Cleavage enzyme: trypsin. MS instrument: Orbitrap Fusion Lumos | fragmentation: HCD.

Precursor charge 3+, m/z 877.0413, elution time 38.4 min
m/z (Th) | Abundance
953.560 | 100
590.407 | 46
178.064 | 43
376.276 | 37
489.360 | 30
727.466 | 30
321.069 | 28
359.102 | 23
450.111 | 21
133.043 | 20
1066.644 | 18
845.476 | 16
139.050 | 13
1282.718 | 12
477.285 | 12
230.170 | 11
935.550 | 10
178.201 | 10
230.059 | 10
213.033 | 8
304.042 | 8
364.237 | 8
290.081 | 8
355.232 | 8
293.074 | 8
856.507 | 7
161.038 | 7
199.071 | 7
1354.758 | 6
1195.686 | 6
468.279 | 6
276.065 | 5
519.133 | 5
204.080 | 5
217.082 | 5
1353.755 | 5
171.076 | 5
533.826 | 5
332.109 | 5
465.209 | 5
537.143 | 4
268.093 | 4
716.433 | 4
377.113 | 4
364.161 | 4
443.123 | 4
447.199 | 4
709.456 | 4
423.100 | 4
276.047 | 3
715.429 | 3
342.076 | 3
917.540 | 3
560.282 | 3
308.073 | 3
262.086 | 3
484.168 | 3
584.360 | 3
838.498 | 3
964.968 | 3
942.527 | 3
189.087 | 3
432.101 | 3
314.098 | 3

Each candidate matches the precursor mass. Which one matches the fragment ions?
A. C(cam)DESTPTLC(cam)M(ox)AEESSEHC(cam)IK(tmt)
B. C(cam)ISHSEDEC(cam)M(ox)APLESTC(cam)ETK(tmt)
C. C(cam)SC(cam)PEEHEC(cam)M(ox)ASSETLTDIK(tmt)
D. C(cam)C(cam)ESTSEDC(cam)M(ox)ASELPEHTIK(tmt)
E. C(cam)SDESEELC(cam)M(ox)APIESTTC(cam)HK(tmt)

Pick D, C(cam)C(cam)ESTSEDC(cam)M(ox)ASELPEHTIK(tmt). b and y ions matched in the spectrum: 3 for A, 1 for B, 2 for C, 16 for D and 1 for E.

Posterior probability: 0.99
Matched peaks:
* 376.276 = y1
* 489.360 = y2
* 590.407 = y3
* 727.466 = y4
* 364.237 = y4^2+
* 856.507 = y5
* 953.560 = y6
* 477.285 = y6^2+
* 1066.644 = y7
* 533.826 = y7^2+
* 1195.686 = y8
* 1282.718 = y9
* 1353.755 = y10
* 321.069 = b2
* 450.111 = b3
* 537.143 = b4
* 709.456 = y4-H2O
* 355.232 = y4-H2O^2+
* 838.498 = y5-H2O
* 935.550 = y6-H2O
* 468.279 = y6-H2O^2+
* 432.101 = b3-H2O
* 519.133 = b4-H2O
* 133.043 = a1
* 293.074 = a2
* 171.076 = internal ST-H2O
* 189.087 = internal ST
* 199.071 = internal ES-H2O
* 217.082 = internal ES
* 262.086 = internal C(cam)E-CO
* 276.065 = internal DC(cam)
* 290.081 = internal C(cam)E
* 308.073 = internal C(cam)M(ox)
* 314.098 = internal SED-H2O
* 332.109 = internal SED
* 359.102 = internal C(cam)ES-H2O
* 364.161 = internal PEH
* 377.113 = internal C(cam)ES
* 423.100 = internal DC(cam)M(ox)
* 465.209 = internal PEHT
* 230.170 = tag ion
* 1354.758 = y10 isotope